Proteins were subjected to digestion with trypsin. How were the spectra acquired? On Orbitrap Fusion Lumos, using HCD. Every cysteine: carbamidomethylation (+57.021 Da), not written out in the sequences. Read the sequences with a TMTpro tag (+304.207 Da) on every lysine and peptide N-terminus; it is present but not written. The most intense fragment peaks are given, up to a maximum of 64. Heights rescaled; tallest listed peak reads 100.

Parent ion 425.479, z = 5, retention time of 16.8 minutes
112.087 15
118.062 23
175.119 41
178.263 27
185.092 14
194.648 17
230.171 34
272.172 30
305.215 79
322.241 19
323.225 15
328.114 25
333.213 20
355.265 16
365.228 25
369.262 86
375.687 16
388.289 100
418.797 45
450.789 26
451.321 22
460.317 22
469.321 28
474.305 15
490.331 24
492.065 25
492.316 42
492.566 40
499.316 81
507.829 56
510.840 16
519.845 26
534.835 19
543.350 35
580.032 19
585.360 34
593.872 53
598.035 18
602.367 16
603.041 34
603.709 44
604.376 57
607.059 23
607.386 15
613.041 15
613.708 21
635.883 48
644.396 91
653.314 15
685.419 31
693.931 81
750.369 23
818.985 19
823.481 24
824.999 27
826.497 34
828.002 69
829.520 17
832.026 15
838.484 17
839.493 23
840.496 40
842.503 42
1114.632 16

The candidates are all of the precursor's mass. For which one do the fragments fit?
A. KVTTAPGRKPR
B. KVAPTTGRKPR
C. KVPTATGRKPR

A - KVTTAPGRKPR.

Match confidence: 99%
Peak identities: {"y1": 175.12, "y2": 272.17, "y6(2+)": 507.83, "y7(2+)": 543.35, "y8(2+)": 593.87, "y9(2+)": 644.40, "y10(2+)": 693.93, "b1(2+)": 369.26, "b2(2+)": 418.80, "b3(2+)": 469.32, "b4(2+)": 519.85, "y5-NH3(2+)": 450.79, "y6-NH3(2+)": 499.32, "y7-NH3(2+)": 534.84, "y8-NH3(2+)": 585.36, "y9-NH3(2+)": 635.88, "y10-NH3(2+)": 685.42, "b3-H2O(2+)": 460.32, "b4-H2O(2+)": 510.84, "R-NH3 immonium": 112.09, "cleaved tag": 305.22}